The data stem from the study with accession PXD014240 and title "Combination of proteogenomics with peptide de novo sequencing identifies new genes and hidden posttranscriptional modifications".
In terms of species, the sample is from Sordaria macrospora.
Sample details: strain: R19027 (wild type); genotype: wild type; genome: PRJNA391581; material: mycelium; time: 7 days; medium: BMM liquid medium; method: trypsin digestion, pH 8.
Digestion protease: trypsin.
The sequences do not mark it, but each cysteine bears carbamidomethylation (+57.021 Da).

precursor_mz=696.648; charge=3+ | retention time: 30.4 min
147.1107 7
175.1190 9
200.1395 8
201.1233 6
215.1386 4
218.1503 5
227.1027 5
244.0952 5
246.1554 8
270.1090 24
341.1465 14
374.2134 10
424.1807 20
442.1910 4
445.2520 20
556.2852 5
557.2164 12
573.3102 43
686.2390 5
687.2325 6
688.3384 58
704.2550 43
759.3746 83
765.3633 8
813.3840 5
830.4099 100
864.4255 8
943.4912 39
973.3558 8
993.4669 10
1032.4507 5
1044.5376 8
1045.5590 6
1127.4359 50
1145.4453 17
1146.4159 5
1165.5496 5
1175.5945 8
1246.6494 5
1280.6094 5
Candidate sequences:
* PENTDM[+15.9949]PGDATLAADQAQAR [near certain]
Mods: oxidation on M6; Cleavages seen: 16 of 19; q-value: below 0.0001; Organism: Sordaria macrospora; Cleavage: one end was not made by the enzyme; Residues the ladder does not order: P1-E2, P7-D9
Ions assigned: 175.1190 is y_1, 246.1554 is y_2, 374.2134 is y_3, 445.2520 is y_4, 573.3102 is y_5, 688.3384 is y_6, 759.3746 is y_7, 830.4099 is y_8, 943.4912 is y_9, 1044.5376 is y_10, 227.1027 is b_2, 341.1465 is b_3, 442.1910 is b_4, 557.2164 is b_5, 704.2550 is b_6, 973.3558 is b_9, 1145.4453 is b_11, 556.2852 is y_5-NH3, 813.3840 is y_8-NH3, 424.1807 is b_4-H2O, 686.2390 is b_6-H2O, 687.2325 is b_6-NH3, 1127.4359 is b_11-H2O, 215.1386 is internal TL, 270.1090 is internal PGD